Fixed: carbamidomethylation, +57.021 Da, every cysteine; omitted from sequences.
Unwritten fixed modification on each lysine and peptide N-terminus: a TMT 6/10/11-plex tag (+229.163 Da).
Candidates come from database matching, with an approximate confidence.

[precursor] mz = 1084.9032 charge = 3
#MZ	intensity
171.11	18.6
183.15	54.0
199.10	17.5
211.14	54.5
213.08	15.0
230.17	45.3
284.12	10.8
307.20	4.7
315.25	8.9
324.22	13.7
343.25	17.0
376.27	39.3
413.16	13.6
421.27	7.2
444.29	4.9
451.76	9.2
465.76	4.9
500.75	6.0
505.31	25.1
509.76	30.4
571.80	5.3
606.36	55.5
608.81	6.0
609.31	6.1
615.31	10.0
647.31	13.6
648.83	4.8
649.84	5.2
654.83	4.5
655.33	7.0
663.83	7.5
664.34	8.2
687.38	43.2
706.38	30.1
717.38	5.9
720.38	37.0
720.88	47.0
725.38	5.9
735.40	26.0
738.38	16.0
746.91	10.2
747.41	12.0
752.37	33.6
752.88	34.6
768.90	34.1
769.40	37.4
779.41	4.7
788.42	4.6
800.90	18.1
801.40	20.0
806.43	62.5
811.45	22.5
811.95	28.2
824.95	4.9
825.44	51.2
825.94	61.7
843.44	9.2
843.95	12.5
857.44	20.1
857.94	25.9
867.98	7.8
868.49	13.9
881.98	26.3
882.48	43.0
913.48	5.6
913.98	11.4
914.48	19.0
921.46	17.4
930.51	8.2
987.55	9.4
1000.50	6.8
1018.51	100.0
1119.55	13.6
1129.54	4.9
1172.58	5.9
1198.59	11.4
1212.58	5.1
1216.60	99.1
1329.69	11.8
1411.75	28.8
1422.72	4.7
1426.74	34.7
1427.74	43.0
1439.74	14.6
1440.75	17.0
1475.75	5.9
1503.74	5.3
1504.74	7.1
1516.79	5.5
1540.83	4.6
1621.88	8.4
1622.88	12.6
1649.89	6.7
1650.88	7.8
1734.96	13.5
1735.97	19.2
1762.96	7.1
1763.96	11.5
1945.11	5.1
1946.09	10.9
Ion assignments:
intact tag 230.17
internal PDA 284.12
a1 315.25
internal IPI 324.22
b1 343.25
y1 376.27
internal PDAE 413.16
internal PIPI 421.27
b2 444.29
b6²⁺ 465.76
y7-H2O²⁺ 500.75
y2 505.31
y7²⁺ 509.76
y3 606.36
y9²⁺ 608.81
y9²⁺ iso1 609.31
b9²⁺ 647.31
b4 687.38
y4-H2O 717.38
y4 735.40
b11²⁺ 752.37
b11²⁺ iso1 752.88
y5-H2O 788.42
b12²⁺ 800.90
b12²⁺ iso1 801.40
y5 806.43
b13²⁺ 857.44
b13²⁺ iso1 857.94
b6-NH3 913.48
b14²⁺ 913.98
b14²⁺ iso1 914.48
y6 921.46
b6 930.51
y7-H2O 1000.50
y7 1018.51
y8 1119.55
y9-H2O 1198.59
y9 1216.60
y10 1329.69
y11 1426.74
y11 iso1 1427.74
b11-CH4SO 1439.74
b11-CH4SO iso1 1440.75
a11 1475.75
b11 1503.74
b11 iso1 1504.74
b13-CH4SO 1649.89
b13-CH4SO iso1 1650.88
b14-CH4SO 1762.96
b14-CH4SO iso1 1763.96
Rank 1: LTQDSRM(ox)ESPIPILPLPTPDAETEK
Estimated confidence: 99%
PTMs: oxidation on M7; Calculated mass: 3251.7365 Da; Precursor error: -15.0 ppm

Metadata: In terms of species, the sample is from Mus musculus. Recorded for this sample: run type: fraction series; material: striatum; mixed conditions: vehicle + L-dopa and sitagliptin + L-dopa; fraction: fraction 05. Digestion of the proteins employed trypsin. Acquired on Orbitrap Exploris 240 with HCD.